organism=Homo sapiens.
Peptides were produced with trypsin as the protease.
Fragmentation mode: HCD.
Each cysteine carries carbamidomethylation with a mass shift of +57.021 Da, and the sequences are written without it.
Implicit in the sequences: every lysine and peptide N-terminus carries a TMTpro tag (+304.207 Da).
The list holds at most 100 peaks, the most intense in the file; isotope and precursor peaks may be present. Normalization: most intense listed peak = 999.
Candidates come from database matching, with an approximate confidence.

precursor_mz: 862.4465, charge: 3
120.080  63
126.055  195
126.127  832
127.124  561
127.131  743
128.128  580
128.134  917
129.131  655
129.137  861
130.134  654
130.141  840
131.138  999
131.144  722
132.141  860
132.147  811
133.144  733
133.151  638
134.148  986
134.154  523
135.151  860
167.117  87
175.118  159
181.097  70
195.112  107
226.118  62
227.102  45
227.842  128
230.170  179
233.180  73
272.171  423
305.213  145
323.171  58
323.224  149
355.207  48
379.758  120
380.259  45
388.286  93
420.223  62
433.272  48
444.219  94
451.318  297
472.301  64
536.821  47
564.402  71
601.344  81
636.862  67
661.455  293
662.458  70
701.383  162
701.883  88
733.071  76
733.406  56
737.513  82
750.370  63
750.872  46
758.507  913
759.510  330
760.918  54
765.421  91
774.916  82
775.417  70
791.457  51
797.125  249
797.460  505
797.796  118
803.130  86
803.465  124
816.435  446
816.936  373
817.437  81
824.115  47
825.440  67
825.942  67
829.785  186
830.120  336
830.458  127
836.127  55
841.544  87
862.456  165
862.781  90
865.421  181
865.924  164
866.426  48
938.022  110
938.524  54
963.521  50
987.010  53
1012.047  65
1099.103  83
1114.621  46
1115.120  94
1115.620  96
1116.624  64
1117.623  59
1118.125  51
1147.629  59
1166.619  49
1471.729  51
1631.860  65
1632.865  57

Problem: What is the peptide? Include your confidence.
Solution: KHS(ph)EEAEFT(ph)PPLK (0.99)

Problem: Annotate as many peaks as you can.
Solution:
131.138 → reporter
134.148 → reporter
128.134 → reporter
758.507 → y4
129.137 → reporter
132.141 → reporter
135.151 → reporter
130.141 → reporter
126.127 → reporter
132.147 → reporter
127.131 → reporter
133.144 → reporter
131.144 → reporter
129.131 → reporter
130.134 → reporter
133.151 → reporter
128.128 → reporter
127.124 → reporter
134.154 → reporter
830.120 → p-98^3+ isotope
759.510 → y4 isotope
451.318 → y1
661.455 → y3
829.785 → p-98^3+
865.421 → b9-98^2+
865.924 → b9-98^2+ isotope
701.383 → b7-98^2+
305.213 → tag ion
830.458 → p-98^3+ 2nd isotope
379.758 → y4^2+
701.883 → b7-98^2+ isotope
841.544 → y5-98
737.513 → b1
774.916 → b8-98^2+
601.344 → b5-98^2+
564.402 → y2
662.458 → y3 isotope
775.417 → b8-98^2+ isotope
636.862 → b6-98^2+
472.301 → b3-98^2+
750.370 → b7^2+
120.080 → Imm-F
866.426 → b9-98^2+ 2nd isotope
536.821 → b4-98^2+
750.872 → b7^2+ isotope
380.259 → y4^2+ isotope

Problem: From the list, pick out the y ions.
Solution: y1, y2, y3 and y4.

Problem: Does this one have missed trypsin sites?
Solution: 1, C-terminal to K1.

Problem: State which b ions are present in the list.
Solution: b1 and b7.